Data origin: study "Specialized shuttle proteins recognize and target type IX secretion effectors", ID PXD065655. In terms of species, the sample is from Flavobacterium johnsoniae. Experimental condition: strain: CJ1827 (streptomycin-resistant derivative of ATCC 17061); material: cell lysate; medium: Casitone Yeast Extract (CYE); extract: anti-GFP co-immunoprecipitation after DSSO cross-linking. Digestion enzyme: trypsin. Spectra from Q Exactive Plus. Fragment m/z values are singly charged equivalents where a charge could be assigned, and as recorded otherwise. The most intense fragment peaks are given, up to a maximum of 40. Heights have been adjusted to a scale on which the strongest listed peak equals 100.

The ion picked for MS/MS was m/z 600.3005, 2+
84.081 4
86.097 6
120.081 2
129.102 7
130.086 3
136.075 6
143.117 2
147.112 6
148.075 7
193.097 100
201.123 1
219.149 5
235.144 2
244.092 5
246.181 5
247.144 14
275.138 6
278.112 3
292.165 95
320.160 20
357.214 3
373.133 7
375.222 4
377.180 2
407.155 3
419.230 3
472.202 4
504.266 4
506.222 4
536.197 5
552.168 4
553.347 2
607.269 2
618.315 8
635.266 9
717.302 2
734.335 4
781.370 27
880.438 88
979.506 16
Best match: (+57.02)-YVVYNEEVK
Probability: 0.80
Neutral mass: 1198.586 Da
Fragment annotation:
84.081 4 imm. K-NH3
86.097 6 ?
120.081 2 ?
129.102 7 y1-H2O+
130.086 3 y1-NH3+
136.075 6 imm. Y
143.117 2 ?
147.112 6 y1+
148.075 7 ?
193.097 100 a1+
201.123 1 ?
219.149 5 ?
235.144 2 ?
244.092 5 NE internal
246.181 5 y2+
247.144 14 ?
275.138 6 ?
278.112 3 YN internal
292.165 95 a2+
320.160 20 b2+
357.214 3 y3-H2O+
373.133 7 NEE internal
375.222 4 y3+
377.180 2 VYN internal
407.155 3 YNE internal
419.230 3 b3+
472.202 4 NEEV internal
504.266 4 y4+
506.222 4 VYNE internal
536.197 5 YNEE internal
552.168 4 ?
553.347 2 ?
607.269 2 ?
618.315 8 ?
635.266 9 ?
717.302 2 ?
734.335 4 ?
781.370 27 y6+
880.438 88 y7+
979.506 16 y8+